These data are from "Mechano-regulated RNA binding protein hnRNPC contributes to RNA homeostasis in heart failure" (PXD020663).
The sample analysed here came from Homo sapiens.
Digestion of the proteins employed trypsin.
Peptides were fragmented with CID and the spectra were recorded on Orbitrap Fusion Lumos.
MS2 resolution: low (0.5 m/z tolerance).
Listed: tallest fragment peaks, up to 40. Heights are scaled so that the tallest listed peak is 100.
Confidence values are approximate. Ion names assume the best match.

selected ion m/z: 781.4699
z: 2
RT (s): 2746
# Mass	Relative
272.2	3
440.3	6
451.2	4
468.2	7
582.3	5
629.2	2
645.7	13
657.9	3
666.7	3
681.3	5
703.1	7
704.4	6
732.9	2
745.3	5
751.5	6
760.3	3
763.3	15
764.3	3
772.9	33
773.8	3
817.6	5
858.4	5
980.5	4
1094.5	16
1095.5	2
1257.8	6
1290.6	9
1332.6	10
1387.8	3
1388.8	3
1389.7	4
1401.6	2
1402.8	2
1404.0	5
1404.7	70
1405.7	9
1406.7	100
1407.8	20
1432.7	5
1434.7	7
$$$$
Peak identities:
272.2 y2
440.3 a1
468.2 b1
582.3 b2
645.7 b5^2
704.4 y3
745.3 b3
772.9 precursor-H2O^2
817.6 y4
858.4 b4
980.5 y5
1094.5 y6
1095.5 y6 M+1
1290.6 b5
1387.8 b6
1388.8 b6 M+1
Proposed peptide: (+304.21)-YNYLK(+304.21)PR
Conf.: near certain, 99%
Next best: none found
Theoretical neutral mass: 1560.9273 Da
Intensity explained: 30%
Backbone bonds with an ion: 6 of 6
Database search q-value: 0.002
Taxon: Homo sapiens
Observed mass: 1560.925 Da